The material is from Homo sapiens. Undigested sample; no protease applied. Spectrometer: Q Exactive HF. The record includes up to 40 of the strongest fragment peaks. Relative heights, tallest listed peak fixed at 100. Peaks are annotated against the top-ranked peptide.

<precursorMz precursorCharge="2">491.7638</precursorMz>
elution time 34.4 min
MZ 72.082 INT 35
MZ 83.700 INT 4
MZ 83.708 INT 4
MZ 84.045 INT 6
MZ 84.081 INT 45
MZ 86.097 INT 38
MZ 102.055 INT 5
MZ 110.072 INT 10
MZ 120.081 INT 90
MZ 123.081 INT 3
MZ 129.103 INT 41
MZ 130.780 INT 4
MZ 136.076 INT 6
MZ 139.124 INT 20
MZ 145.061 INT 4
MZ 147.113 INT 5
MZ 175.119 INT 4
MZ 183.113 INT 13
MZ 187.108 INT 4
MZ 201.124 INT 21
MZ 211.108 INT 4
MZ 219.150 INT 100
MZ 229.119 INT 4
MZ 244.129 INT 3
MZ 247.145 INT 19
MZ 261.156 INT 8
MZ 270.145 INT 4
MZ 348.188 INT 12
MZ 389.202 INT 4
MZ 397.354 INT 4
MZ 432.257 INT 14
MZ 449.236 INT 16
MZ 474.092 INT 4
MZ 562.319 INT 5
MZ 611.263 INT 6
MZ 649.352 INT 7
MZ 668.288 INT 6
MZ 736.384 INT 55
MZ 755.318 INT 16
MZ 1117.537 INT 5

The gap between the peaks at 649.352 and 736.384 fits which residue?
The gap equals 87.032 and corresponds to serine (S), which has a residue mass of 87.032.

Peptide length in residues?
Residues: 9.

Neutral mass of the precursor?
That works out to 981.513 Da: (m/z − 1.00728) × 2.

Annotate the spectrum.
ion	m/z
Imm-V	72.082
Imm-K-NH3	84.081
Imm-L/I	86.097
Imm-F	120.081
y1-H2O	129.103
y1	147.113
internal-SI-H2O	183.113
internal-VS	187.108
internal-SI	201.124
a2	219.150
y2-NH3	244.129
b2	247.145
y2	261.156
y3	348.188
internal-SSIT	389.202
y4	449.236
y5	562.319
y6	649.352
y7	736.384

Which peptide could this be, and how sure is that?
FVSSITSNK
Confidence: 99%

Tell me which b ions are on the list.
b2.